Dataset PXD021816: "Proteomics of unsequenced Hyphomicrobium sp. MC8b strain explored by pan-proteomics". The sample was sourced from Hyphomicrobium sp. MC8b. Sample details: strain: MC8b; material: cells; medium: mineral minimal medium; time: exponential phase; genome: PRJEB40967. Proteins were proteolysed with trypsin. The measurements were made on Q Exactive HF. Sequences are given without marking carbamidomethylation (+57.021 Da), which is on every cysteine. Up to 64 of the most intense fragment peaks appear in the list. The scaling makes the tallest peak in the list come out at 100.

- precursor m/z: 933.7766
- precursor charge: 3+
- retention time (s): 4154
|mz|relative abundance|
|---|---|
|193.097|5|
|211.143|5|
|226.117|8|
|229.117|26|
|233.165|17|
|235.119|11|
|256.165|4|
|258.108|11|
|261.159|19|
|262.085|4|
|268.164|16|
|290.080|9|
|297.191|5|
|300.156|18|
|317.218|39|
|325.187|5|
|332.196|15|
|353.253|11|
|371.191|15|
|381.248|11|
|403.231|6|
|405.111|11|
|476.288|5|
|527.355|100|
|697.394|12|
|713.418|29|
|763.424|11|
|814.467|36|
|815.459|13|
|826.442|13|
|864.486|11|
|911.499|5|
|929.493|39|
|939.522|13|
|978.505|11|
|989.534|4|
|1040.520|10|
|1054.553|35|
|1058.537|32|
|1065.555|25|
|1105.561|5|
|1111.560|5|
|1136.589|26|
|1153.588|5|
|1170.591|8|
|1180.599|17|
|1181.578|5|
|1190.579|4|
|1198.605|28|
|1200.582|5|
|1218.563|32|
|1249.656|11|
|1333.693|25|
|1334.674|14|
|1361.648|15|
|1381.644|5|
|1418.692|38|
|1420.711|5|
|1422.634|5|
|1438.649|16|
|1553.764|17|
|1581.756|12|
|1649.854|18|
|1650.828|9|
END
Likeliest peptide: IDAAVGRIEDGTYGYCEDTGEPIGLK [near certain]
Modified residues: only the fixed ones
Elemental formula: C120H187N31O44S
Intensity explained: 55%
Observed mass: 2798.308 Da
Identified fragments:
internal PI: 211.14
b2: 229.12
internal DAA: 258.11
internal CE-CO: 262.09
internal PIG: 268.16
internal CE: 290.08
b3: 300.16
y3: 317.22
b4: 371.19
internal PIGL: 381.25
y5: 527.36
y7: 713.42
y8: 814.47
y9: 929.49
y10: 1058.54
b12-H2O: 1180.60
b12-NH3: 1181.58
b12: 1198.61
y11: 1218.56
b14: 1418.69
y13: 1438.65
a15: 1553.76
b15: 1581.76